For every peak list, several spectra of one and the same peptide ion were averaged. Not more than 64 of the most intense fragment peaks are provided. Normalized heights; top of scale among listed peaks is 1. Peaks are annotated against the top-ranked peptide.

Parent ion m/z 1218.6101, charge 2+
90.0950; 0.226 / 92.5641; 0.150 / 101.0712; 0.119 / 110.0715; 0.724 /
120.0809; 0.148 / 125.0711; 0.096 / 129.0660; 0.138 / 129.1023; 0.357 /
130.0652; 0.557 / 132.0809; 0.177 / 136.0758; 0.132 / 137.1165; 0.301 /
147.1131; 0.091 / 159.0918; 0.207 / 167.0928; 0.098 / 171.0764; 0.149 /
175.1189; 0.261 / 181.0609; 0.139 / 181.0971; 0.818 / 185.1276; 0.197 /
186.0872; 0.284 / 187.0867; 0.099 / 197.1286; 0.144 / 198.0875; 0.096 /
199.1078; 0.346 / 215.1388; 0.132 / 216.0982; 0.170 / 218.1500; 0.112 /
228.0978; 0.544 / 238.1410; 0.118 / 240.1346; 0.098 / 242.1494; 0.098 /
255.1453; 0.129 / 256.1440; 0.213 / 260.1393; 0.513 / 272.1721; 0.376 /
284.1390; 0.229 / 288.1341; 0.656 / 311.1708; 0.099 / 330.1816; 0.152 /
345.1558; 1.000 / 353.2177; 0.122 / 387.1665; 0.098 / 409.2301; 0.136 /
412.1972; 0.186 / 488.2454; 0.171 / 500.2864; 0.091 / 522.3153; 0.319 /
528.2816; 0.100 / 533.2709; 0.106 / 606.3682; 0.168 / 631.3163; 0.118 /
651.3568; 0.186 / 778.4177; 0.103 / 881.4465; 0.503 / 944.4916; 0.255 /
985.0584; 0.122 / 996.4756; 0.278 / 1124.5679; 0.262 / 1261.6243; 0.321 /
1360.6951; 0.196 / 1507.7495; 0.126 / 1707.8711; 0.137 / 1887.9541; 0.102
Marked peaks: y1 +R (175.1189); y2 +P (272.1721); y3 +H (409.2301); y4 +L (522.3153); y5 +E (651.3568); y7 +TE (881.4465); y8 +D (996.4756); y9 +K (1124.5679); y10 +H (1261.6243); y10^2 (631.3163); y11 +V (1360.6951); y14 +SLF (1707.8711); b2 +TW (288.1341); b3 +G (345.1558); y2-17 (255.1453); a2 (260.1393); VP internal (197.1286); immonium H (110.0715); immonium F (120.0809); immonium W (159.0918)
Proposed sequence: TWGVPM(cam)SLFVHKDTEELHPR (0.99)
Molecular formula: C110H166N30O31S; Calculated mass: 2435.2056 Da; Protein match: Isoleucine--tRNA ligase (ileS, P00956); Position in protein: 469-488; Organism: Escherichia coli

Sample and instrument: The sample comes from Escherichia coli. The fragments were produced by HCD.